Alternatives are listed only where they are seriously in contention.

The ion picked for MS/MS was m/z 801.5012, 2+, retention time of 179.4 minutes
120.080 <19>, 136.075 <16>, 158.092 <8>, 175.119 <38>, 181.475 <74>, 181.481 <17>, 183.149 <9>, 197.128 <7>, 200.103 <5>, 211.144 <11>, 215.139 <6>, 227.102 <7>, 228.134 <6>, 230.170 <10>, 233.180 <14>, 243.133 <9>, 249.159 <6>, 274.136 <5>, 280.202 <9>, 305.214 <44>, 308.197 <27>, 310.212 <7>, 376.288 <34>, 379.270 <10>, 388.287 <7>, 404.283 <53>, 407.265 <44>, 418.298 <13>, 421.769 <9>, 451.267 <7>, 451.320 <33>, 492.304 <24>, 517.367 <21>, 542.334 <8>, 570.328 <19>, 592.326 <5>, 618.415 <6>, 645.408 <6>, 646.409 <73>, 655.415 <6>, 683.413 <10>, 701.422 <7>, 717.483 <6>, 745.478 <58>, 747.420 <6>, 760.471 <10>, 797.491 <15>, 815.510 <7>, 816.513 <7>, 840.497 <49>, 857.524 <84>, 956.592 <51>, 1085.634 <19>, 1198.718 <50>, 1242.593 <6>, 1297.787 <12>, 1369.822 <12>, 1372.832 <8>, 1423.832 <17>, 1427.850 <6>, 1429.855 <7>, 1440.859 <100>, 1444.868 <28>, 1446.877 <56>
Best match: [TMTpro]-VLEVPPIVYLR (0.99)
Formula: C71[13C]7H129N15[15N]2O18 | Calculated mass: 1600.9877 Da | Error: +0.1 ppm | Explained intensity: 57% | Protein match: Cytosolic acyl coenzyme A thioester hydrolase (Acot7, Q91V12) | Taxon: Mus musculus
Labelled peaks: {"857.524": "y7", "646.409": "b3", "745.478": "b4", "404.283": "b1", "956.592": "y8", "1198.718": "y10", "840.497": "y7-NH3", "305.214": "tag ion", "407.265": "int. VPPI", "175.119": "y1", "376.288": "a1", "308.197": "int. PPI", "517.367": "b2", "570.328": "int. PPIVY", "1085.634": "y9", "136.075": "imm. Y", "211.144": "int. PI", "760.471": "y6", "683.413": "int. PPIVYL", "243.133": "int. LE", "183.149": "int. PI-CO", "158.092": "y1-NH3", "310.212": "int. PIV", "197.128": "int. VP", "451.267": "y3", "215.139": "int. LE-CO", "618.415": "a3", "717.483": "a4"}

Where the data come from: The study's record names Homo sapiens and Mus musculus. Recorded for this sample: run type: fraction series; material: hippocampus; tmt channels: wild type and Crbn knockout mice (4 each); fraction: 7. Enzyme: trypsin. The measurements used Orbitrap Eclipse as the mass spectrometer and HCD for fragmentation.